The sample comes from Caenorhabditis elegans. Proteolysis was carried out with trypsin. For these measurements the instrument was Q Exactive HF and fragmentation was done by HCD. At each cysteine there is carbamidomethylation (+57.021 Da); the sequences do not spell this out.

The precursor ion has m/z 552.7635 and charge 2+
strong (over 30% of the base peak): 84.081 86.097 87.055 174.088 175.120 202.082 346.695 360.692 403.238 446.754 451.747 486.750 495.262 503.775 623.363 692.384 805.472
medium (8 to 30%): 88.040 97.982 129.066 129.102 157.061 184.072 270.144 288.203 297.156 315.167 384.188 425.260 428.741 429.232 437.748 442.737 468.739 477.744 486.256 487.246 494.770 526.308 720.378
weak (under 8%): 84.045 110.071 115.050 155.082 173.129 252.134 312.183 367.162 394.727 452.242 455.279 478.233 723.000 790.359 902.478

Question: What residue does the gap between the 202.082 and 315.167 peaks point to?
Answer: The match is leucine or isoleucine (L/I): gap 113.085, residue mass 113.084.

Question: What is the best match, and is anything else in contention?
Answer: NSLS(+79.97)PTHLR, probability 99%

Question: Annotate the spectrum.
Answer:
- 86.097: imm(L/I)
- 87.055: a1
- 110.071: imm(H)
- 174.088: a2
- 175.120: y1
- 184.072: b2-H2O
- 202.082: b2
- 288.203: y2
- 297.156: b3-H2O
- 312.183: y5(2+)
- 315.167: b3
- 346.695: y6-H3PO4(2+)
- 384.188: b4-H3PO4
- 403.238: y7-H3PO4(2+)
- 425.260: y3
- 446.754: y8-H3PO4(2+)
- 503.775: parent-H3PO4(2+)
- 526.308: y4
- 623.363: y5
- 692.384: y6-H3PO4
- 790.359: y6
- 805.472: y7-H3PO4

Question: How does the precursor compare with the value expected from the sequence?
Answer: Taking 552.7635 as the calculated m/z, the error equals 0.0 ppm.

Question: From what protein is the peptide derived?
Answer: Regulator of G-protein signaling rgs-6 (rgs-6, Q18563), residues 230 to 238.